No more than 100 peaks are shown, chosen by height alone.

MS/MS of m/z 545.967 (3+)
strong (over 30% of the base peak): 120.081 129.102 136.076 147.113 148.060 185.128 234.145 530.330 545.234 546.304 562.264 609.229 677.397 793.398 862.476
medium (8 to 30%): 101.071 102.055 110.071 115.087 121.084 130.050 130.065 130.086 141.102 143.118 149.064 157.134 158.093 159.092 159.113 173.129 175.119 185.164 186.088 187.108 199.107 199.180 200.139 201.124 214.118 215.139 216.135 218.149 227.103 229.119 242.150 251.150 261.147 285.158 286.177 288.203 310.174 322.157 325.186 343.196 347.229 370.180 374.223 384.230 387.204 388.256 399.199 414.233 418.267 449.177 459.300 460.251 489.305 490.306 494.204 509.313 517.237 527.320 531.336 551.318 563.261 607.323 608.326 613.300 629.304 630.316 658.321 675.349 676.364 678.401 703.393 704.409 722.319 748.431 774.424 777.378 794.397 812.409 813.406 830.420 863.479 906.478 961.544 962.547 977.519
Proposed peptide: YNGNILVNAFAAGIAK
How sure: very high, 99%
Elemental formula: C75H118N20O21 | Calculated monoisotopic mass: 1634.8780 Da | Residues whose order the peaks leave open: Y1-N4, G13-I14
Ions assigned: {"147.113": "y1", "218.149": "y2", "388.256": "y4", "459.300": "y5", "530.330": "y6", "677.397": "y7", "748.431": "y8", "862.476": "y9", "961.544": "y10", "449.177": "b4", "562.264": "b5", "675.349": "b6", "774.424": "b7", "129.102": "y1-H2O", "130.086": "y1-NH3", "200.139": "y2-H2O", "201.124": "y2-NH3", "658.321": "b6-NH3", "242.150": "internal AGI", "285.158": "internal GNI", "399.199": "internal NGNI", "120.081": "imm(F)", "136.076": "imm(Y)", "121.084": "imm(F) isotope", "531.336": "y6 isotope", "678.401": "y7 isotope", "863.479": "y9 isotope", "962.547": "y10 isotope"}
Probably co-isolated: LAIWFGDIR (2+), giving y1 175.119, b2 185.128, y2 288.203, y4 460.251, y5 607.323, y6 793.398, y7 906.478, y8 977.519

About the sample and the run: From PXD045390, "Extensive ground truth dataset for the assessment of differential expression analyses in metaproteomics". The peptides result from digestion with trypsin. Spectra were acquired by HCD fragmentation; the instrument was Orbitrap Exploris 480.